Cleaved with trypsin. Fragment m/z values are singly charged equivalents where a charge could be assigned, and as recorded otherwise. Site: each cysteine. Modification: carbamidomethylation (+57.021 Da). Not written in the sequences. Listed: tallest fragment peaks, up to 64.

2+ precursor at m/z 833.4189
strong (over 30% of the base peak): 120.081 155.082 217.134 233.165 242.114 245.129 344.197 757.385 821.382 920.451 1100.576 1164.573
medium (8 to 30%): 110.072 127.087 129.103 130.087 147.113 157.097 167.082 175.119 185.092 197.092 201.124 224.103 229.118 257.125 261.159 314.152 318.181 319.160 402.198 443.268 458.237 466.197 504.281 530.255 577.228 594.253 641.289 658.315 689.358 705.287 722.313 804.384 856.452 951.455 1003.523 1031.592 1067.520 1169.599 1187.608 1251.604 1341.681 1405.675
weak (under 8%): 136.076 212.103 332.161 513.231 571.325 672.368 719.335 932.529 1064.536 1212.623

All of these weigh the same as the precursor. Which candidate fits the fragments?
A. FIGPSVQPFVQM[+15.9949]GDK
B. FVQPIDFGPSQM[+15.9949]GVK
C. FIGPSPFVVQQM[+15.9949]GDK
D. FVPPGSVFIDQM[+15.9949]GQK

C; FIGPSPFVVQQM[+15.9949]GDK.

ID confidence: high, 99%
Assigned peaks: y1 147.113, y3 319.160, y4 466.197, y5 594.253, y6 722.313, y7 821.382, y8 920.451, y9 1067.520, y10 1164.573, y11 1251.604, y13 1405.675, b2 261.159, b3 318.181, y1-H2O 129.103, y1-NH3 130.087, y4-CH4SO 402.198, y5-CH4SO 530.255, y5-NH3 577.228, y6-CH4SO 658.315, y6-NH3 705.287, y7-CH4SO 757.385, y8-CH4SO 856.452, y9-CH4SO 1003.523, y10-CH4SO 1100.576, y11-CH4SO 1187.608, y13-CH4SO 1341.681, a2 233.165, int GP-CO 127.087, int GP 155.082, int PS-CO 157.097, int PS-H2O 167.082, int PS 185.092, int PF-CO 217.134, int GPS-H2O 224.103, int GPS 242.114, int PF 245.129, int QQ 257.125, int SPF-H2O 314.152, int SPF 332.161, int PFV 344.197, int PFVV 443.268, int PFVVQ 571.325, immonium F 120.081